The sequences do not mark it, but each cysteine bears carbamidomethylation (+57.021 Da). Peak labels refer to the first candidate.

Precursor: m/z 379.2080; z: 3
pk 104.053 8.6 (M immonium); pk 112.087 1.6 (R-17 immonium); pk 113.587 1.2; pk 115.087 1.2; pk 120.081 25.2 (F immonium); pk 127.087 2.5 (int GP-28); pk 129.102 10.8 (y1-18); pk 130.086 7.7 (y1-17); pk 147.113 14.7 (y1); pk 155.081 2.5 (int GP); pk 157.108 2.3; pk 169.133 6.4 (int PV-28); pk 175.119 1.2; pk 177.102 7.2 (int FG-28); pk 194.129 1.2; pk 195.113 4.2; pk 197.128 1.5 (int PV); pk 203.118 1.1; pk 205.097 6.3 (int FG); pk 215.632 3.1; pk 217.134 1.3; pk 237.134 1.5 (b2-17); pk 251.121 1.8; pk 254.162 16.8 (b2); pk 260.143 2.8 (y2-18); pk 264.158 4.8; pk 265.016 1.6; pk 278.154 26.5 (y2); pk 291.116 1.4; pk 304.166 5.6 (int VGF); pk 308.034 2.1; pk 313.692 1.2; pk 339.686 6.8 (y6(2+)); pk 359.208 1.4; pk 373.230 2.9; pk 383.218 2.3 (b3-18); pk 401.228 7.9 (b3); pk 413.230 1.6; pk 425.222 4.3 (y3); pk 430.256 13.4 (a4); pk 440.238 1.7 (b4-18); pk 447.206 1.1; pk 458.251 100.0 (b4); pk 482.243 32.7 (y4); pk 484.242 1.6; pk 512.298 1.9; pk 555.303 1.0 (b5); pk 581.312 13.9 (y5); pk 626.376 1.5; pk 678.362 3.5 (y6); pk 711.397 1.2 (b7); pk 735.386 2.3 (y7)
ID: RPFGPVGFMK 0.99
Calculated mass: 1134.6008 Da | Mass error: +1.2 ppm | Bonds covered: 8 of 9 | Observed mass: 1134.602 Da | Stretches of unproven order: R1-P2

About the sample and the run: Sample origin: Homo sapiens. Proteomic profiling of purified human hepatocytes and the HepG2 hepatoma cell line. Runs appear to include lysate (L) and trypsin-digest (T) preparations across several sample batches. Experimental condition: method: Q Exactive, LC-MS/MS. Proteins were cut into peptides with trypsin. MS/MS fragmentation: HCD.